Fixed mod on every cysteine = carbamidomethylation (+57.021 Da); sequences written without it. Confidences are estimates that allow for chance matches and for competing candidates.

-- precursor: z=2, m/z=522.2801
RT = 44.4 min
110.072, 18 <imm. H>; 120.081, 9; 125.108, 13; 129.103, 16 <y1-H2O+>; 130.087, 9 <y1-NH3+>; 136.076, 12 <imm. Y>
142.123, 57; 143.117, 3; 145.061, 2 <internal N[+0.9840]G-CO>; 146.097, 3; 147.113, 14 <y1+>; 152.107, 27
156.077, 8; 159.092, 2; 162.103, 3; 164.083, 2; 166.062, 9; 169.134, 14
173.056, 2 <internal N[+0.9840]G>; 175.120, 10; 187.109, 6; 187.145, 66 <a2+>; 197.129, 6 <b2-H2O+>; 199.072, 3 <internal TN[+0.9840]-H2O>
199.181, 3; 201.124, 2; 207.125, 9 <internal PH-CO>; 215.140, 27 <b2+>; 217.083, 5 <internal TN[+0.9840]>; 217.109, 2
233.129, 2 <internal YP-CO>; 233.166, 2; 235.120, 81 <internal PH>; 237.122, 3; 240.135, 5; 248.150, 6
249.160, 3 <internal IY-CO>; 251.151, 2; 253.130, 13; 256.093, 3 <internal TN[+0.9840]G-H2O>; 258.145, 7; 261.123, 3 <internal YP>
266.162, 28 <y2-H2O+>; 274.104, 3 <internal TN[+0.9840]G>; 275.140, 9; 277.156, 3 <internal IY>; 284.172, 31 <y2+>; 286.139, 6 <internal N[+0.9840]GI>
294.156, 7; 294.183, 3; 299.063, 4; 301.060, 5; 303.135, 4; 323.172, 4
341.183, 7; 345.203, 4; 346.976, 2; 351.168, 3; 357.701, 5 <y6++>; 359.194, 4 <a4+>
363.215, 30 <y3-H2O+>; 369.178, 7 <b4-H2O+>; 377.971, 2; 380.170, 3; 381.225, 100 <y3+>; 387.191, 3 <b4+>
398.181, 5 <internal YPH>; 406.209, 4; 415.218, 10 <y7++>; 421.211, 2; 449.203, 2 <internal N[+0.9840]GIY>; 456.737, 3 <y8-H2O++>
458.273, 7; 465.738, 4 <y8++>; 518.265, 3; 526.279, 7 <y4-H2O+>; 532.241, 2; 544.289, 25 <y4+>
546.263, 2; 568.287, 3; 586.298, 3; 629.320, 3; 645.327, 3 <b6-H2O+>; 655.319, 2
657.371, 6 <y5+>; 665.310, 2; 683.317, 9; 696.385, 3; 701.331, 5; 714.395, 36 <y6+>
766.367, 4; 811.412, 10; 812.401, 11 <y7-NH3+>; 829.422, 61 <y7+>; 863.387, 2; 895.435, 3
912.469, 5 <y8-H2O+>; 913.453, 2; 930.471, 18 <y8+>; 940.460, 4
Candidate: LTN[+0.9840]GIYPHK - 0.99
Theoretical neutral mass: 1042.5447 Da; Precursor error: +0.9 ppm; Explained intensity: 67%; Bond coverage: 8 of 8; Organism: Homo sapiens; Order not shown by the fragments: none

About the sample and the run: The sample was taken from Homo sapiens. The spectra were recorded with HCD fragmentation.